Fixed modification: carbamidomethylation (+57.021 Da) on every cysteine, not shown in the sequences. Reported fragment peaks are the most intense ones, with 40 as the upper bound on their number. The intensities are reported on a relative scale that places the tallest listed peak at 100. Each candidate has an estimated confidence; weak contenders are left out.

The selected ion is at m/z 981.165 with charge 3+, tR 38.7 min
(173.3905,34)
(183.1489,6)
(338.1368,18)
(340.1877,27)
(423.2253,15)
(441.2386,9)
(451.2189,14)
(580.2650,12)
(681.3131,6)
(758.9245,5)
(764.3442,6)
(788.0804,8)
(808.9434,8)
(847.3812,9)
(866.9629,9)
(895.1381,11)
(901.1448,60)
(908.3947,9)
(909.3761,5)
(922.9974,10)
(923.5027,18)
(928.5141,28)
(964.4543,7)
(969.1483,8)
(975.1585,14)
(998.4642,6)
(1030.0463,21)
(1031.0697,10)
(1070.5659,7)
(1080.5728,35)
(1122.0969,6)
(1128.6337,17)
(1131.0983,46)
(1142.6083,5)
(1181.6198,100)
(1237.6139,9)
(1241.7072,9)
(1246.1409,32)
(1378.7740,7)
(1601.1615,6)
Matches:
1) [-17.0265]-QEPLETTTVDIDTHHITVPTEAEILR (confidence 0.90)
Molecular formula: C128H205N33O46; Calculated monoisotopic mass: 2940.4716 Da; Backbone bonds with an ion: 13 of 25; Protein: Uncharacterized protein (FEAC_29840, A0A0D8FSS4); Residues: 101-126; Neutral mass: 2940.473 Da
Peak assignments:
b3 338.1368
int(EPL) 340.1877
a4 423.2253
int(PLET) 441.2386
b4 451.2189
b5 580.2650
b6 681.3131
b7-H2O 764.3442
y14++ 808.9434
y24+++ 901.1448
y16++ 922.9974
y16++ M+1 923.5027
y8 928.5141
b9-H2O 964.4543
precursor-H2O+++ 975.1585
y18++ 1030.0463
y19++ 1080.5728
y20-H2O++ 1122.0969
y10 1128.6337
y20++ 1131.0983
y21++ 1181.6198
y22-NH3++ 1237.6139
y11 1241.7072
y22++ 1246.1409
y12 1378.7740

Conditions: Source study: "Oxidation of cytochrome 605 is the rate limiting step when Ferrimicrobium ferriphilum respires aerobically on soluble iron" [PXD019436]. Sample from Ferrimicrobium acidiphilum DSM 19497. Sample conditions: run type: fraction series; strain: DSM 19497; material: cells; fraction: basic reverse phase fraction 08. Proteolytic enzyme: trypsin. MS2 spectra: HCD, acquired on Orbitrap Fusion.